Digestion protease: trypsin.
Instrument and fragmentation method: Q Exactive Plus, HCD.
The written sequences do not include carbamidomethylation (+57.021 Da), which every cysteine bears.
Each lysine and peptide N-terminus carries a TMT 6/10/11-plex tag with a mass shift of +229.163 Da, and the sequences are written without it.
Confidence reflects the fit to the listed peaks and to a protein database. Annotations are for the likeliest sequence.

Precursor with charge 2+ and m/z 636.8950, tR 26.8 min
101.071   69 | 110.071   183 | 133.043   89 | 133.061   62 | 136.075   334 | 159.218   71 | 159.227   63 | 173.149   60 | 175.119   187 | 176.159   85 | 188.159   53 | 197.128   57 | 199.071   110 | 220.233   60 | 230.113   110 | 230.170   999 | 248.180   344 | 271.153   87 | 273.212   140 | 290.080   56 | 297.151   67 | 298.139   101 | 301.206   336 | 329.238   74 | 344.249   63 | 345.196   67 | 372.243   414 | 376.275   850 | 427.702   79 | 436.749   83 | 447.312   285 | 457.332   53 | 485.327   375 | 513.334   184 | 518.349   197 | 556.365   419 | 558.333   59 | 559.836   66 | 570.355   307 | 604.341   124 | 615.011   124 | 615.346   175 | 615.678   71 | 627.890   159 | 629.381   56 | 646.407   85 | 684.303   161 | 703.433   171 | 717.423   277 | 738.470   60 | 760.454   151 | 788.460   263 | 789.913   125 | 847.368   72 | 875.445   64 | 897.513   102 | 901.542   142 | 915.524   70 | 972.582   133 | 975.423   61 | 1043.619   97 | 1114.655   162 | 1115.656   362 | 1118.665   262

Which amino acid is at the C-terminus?
It is lysine (K).

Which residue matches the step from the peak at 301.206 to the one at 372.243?
Gap of 71.037 observed, consistent with residue mass 71.037 for alanine (A).

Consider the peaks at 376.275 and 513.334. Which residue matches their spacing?
Difference 137.059, in line with histidine (H) (residue mass 137.059).

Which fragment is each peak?
- tag ion, 230.170
- y1, 376.275
- b4, 556.365
- b2, 372.243
- b3, 485.327
- b1, 301.206
- y3, 570.355
- y4, 717.423
- y5, 788.460
- y2, 513.334
- imm H, 110.071
- b5, 703.433
- parent-H2O^2+, 627.890
- b6, 760.454
- y6, 901.542
- a1, 273.212
- y7, 972.582
- b7, 897.513
- a2, 344.249
- a3, 457.332

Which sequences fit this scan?
AALAFGHK, firm, 99%

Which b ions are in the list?
b1, b2, b3, b4, b5, b6 and b7.

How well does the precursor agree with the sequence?
The computed m/z is 636.8951; the error is therefore -0.1 ppm.

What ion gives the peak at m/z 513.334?
The ion y2 gives the peak at m/z 513.334; it corresponds to the last 2 residues (HK), charge 1+.

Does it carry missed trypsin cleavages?
No missed sites.